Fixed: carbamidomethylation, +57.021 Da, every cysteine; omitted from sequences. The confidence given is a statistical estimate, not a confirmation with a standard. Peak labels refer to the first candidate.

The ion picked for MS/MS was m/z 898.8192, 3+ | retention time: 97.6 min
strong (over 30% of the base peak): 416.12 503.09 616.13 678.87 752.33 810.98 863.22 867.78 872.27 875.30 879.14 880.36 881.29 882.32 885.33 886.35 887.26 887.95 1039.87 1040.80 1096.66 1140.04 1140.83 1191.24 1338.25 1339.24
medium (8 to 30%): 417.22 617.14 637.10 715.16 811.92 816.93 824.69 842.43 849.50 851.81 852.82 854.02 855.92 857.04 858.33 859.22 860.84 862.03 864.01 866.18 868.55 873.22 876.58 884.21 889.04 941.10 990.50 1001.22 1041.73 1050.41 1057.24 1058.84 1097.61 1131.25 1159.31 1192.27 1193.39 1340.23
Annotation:
y4: 416.12
y5: 503.09
y7: 715.16
y9: 885.33
y14++: 678.87
y15++: 752.33
b11: 1191.24
b19++: 990.50
b21++: 1096.66
b22++: 1140.04
b6 or y6: 616.13
y20++ or b20++: 1039.87
y4 13C: 417.22
b11 13C: 1192.27
ID: FVPGQSNNAYIFPGFGLGLVLSGAIR
How sure: highly likely
PTMs: none; Formula: C127H192N32O33; Matched intensity: 30%; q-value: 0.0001; Observed mass: 2693.436 Da; Order not fixed by the main ion series: F1-I11, P13-L17, G18-L19, V20-L21, G23-R26

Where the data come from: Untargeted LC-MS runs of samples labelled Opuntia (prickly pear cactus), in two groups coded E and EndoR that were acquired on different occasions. Protein cleavage by trypsin. Fragmentation mode: CID. Fragment masses are of low resolution, good to about 0.5 m/z.